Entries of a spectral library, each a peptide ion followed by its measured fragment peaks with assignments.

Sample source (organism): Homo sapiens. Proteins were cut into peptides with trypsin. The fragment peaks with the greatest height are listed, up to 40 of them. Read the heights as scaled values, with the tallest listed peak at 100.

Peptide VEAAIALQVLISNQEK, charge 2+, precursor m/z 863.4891
229.11 8
300.16 22 b3
367.19 11
371.19 26 b4
383.17 9
389.24 8
412.25 9
484.27 18 b5
518.25 18 y4
555.31 35 b6
559.31 7
604.25 9
605.29 46 y5
607.28 9
612.27 11
640.40 7 a7
667.32 8
668.39 14 b7
711.40 8
718.37 42 y6
774.90 9
782.43 7
785.46 9
796.45 23 b8
822.54 7
831.46 78 y7
879.47 9
895.52 35 b9
930.52 26 y8
969.51 8
1008.61 8 b10
1058.57 20 y9
1058.60 18
1121.69 8 b11
1122.70 12 b11 isotope
1171.66 44 y10
1242.70 56 y11
1423.78 21
1575.83 13
1620.86 100
Reliability: 0.99

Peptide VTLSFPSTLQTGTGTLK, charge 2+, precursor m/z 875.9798
296.19 4 b3-H2O
373.24 2 a4
383.23 7 b4-H2O
399.20 7
401.24 4 b4
416.25 2
417.21 7
417.26 1
418.26 2 y4
429.25 2
431.22 8
435.23 2
458.28 1
485.27 5
502.30 2
503.29 5
512.28 11
520.31 11 a5
530.30 19 b5-H2O
548.30 7 b5
602.33 15 y12^2+
610.34 2
753.39 1
775.91 1 y15^2+
776.93 2
786.41 2
805.44 6 y8
827.44 2
918.52 3 y9
919.52 4
1019.56 3 y10
1106.60 9 y11
1185.65 1 y12-H2O
1186.63 2 y12-NH3
1203.65 100 y12
1350.73 22 y13
1437.75 8 y14
1749.94 2
1750.92 2
1751.79 4
Reliability: 0.99

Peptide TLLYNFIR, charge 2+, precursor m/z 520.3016
186.32 4
239.14 4
255.20 3
268.48 3
271.17 4 y2-NH3
283.20 4
290.18 4
298.19 4
317.21 11
320.87 4
325.66 4
326.23 3
389.78 3
397.81 5
405.21 5
418.24 4 y3-NH3
420.77 3
425.80 4
435.27 24 y3
442.81 10
443.80 5
481.25 4
483.74 3
516.26 3
522.13 3
538.26 4
549.31 33 y4
560.28 3
602.31 3
623.35 4
625.35 4
678.40 4
695.35 7 y5-NH3
712.37 86 y5
713.39 5
808.43 4 y6-NH3
825.46 100 y6
825.51 4
835.44 3
839.46 4
Reliability: 0.99